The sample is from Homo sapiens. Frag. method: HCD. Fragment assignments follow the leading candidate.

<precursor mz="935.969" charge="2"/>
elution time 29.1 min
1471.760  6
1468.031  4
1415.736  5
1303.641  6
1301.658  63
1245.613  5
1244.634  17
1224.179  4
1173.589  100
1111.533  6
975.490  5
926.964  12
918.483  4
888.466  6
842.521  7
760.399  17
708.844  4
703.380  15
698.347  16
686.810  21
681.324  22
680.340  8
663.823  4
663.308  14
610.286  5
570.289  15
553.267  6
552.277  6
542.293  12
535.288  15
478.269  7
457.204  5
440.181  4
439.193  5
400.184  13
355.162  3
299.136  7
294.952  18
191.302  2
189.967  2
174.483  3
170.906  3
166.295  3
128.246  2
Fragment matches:
y4: 478.27
y5 +G: 535.29
y7 +PA: 703.38
y8 +G: 760.40
y10 +GA: 888.47
y11 +S: 975.49
y13 +PT: 1173.59
y14 +A: 1244.63
y15 +G: 1301.66
y17 +GI: 1471.76
b3 +PSN: 299.14
b4 +T: 400.18
b5 +G: 457.20
b6 +I: 570.29
b8 +GA: 698.35
b13: 1111.53
b5-H2O: 439.19
b5-NH3: 440.18
b6-H2O: 552.28
b6-NH3: 553.27
b7-NH3: 610.29
b8-H2O: 680.34
b8-NH3: 681.32
a6: 542.29
precursor-H2O++: 926.96
Best candidate: PSNTGIGAPTSGAGPAGPYAK
Certainty: confident, 99%
PTMs: none | Chemical formula: C81H127N23O28 | Calculated monoisotopic mass: 1869.9221 Da | Bonds covered: 12 of 20 | Protein: Acidic mammalian chitinase (CHIA, Q9BZP6) | Taxon: Homo sapiens | Precursor neutral mass: 1869.923 Da